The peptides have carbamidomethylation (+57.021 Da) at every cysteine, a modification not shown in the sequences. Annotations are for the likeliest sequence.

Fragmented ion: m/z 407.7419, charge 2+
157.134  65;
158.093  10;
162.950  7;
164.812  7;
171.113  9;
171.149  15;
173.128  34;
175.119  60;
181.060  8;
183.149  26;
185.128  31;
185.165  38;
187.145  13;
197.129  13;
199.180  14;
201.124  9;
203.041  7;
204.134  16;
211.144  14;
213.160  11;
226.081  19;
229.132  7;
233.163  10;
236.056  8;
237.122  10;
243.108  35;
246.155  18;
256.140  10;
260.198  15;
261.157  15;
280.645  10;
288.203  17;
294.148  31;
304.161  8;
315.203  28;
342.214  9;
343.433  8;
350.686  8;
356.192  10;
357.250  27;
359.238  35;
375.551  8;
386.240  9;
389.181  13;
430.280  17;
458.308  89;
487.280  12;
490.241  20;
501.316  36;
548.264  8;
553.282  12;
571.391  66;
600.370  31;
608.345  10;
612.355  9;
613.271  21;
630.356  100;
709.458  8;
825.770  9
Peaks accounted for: y1 at 175.119 | y2 at 246.155 | y3 at 359.238 | y4 at 430.280 | y5 at 501.316 | y6 at 630.356 | b2 at 185.128 | y1-NH3 at 158.093 | y2-NH3 at 229.132 | y3-NH3 at 342.214 | a2 at 157.134
Best hit: AIEAALAR
Confidence in the match: almost certain
Runners-up: none
Chemical formula: C35H63N11O11
Theoretical neutral mass: 813.4709 Da
Intensity explained: 32%
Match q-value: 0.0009
Taxon: Aquifex aeolicus
Precursor neutral mass: 813.469 Da
Residues the ladder does not order: A1-I2

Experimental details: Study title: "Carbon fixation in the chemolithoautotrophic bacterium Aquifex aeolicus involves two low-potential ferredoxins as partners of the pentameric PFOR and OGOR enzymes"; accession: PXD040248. Taxon: Aquifex aeolicus. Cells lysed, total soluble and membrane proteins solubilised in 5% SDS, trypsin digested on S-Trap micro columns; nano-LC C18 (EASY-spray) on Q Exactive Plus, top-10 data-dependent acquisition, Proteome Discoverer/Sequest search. Experimental condition: strain: VF5; material: cells; medium: SME mineral medium with thiosulfate under H2/CO2; time: late exponential phase; extract: total protein extract (5% SDS), S-Trap digestion. Peptides were produced with trypsin as the protease. Fragmented by HCD.